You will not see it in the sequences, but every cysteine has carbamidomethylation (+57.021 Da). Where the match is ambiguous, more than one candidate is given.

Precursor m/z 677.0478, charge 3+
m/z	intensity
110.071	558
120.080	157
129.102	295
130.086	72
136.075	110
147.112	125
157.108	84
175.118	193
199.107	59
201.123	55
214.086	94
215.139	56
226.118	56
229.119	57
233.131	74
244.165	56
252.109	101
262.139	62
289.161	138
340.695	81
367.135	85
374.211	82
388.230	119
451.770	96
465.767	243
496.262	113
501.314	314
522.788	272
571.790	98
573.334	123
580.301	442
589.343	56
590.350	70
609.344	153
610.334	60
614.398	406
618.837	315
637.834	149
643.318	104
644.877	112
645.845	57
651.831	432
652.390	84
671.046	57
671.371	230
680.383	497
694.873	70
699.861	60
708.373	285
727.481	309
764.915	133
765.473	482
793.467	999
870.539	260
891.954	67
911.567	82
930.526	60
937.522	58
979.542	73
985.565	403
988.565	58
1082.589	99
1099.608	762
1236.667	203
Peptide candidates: {"RPAGNIAIHNDE[+14.0157]LILVGGR": 0.90}
PTMs: methylation on E12
Monoisotopic mass: 2028.1229 Da
Mass error: -0.6 ppm
Matched intensity: 79%
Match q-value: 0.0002
Precursor neutral mass: 2028.122 Da
Residues the ladder does not order: R1-N5
Annotated peaks:
* 175.118 = y_1
* 289.161 = y_3
* 388.230 = y_4
* 501.314 = y_5
* 614.398 = y_6
* 727.481 = y_7
* 870.539 = y_8
* 985.565 = y_9
* 1099.608 = y_10
* 1236.667 = y_11
* 618.837 = y_11(2+)
* 496.262 = b_5
* 609.344 = b_6
* 680.383 = b_7
* 340.695 = b_7(2+)
* 793.467 = b_8
* 930.526 = b_9
* 465.767 = b_9(2+)
* 522.788 = b_10(2+)
* 580.301 = b_11(2+)
* 651.831 = b_12(2+)
* 708.373 = b_13(2+)
* 764.915 = b_14(2+)
* 157.108 = y_1-18
* 1082.589 = y_10-17
* 571.790 = b_11-17(2+)
* 643.318 = b_12-17(2+)
* 699.861 = b_13-17(2+)
* 652.390 = a_7
* 765.473 = a_8
* 671.046 = parent-18(3+)
* 671.371 = parent-17(3+)
* 226.118 = int. PAG
* 252.109 = int. HN
* 367.135 = int. HND
* 110.071 = immonium H

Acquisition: The sample material stems from Prevotella intermedia ATCC 25611 = DSM 20706. Conditions of this sample: strain: ATCC 25611; medium: brain-heart infusion and tryptic soy broth with hemin, vitamin K and cysteine; time: 24 h growth. Protease used: trypsin. Source instrument: Orbitrap Fusion Lumos.